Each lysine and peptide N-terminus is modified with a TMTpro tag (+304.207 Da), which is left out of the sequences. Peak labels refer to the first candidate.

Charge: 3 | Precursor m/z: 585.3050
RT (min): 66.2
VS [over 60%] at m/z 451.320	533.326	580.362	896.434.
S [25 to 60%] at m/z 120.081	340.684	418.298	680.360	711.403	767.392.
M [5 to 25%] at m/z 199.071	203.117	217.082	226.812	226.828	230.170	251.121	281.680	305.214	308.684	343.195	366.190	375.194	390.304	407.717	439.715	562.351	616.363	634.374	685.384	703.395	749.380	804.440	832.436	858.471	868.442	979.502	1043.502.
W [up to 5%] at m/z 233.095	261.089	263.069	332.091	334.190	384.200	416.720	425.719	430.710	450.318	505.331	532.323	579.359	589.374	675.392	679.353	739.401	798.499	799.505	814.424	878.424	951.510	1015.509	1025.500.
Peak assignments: 120.081 = immonium F, 199.071 = int. SE-H2O, 217.082 = int. SE, 233.095 = int. ME-CO, 261.089 = int. ME, 263.069 = int. DM(ox), 281.680 = y2-H2O++, 305.214 = tag ion, 390.304 = a1, 418.298 = b1, 451.320 = y1, 505.331 = a2, 533.326 = b2, 562.351 = y2-H2O, 580.362 = y2, 616.363 = b3-CH4SO, 680.360 = b3, 703.395 = b4-CH4SO, 711.403 = y3, 739.401 = a4, 749.380 = b4-H2O, 767.392 = b4, 832.436 = b5-CH4SO, 858.471 = y4, 868.442 = a5, 878.424 = b5-H2O, 896.434 = b5, 979.502 = b6-CH4SO, 1015.509 = a6, 1025.500 = b6-H2O, 1043.502 = b6
Best match: IDM(ox)SEFMEK, 99%
Modified residues: oxidation on M3 | Elemental formula: C64[13C]14H126N12[15N]4O24S2 | Monoisotopic mass: 1752.8923 Da | Mass error: +0.5 ppm | Intensity explained: 75% | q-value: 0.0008 | Neutral mass: 1752.893 Da

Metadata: Digestion: trypsin. Acquired on Orbitrap Fusion Lumos.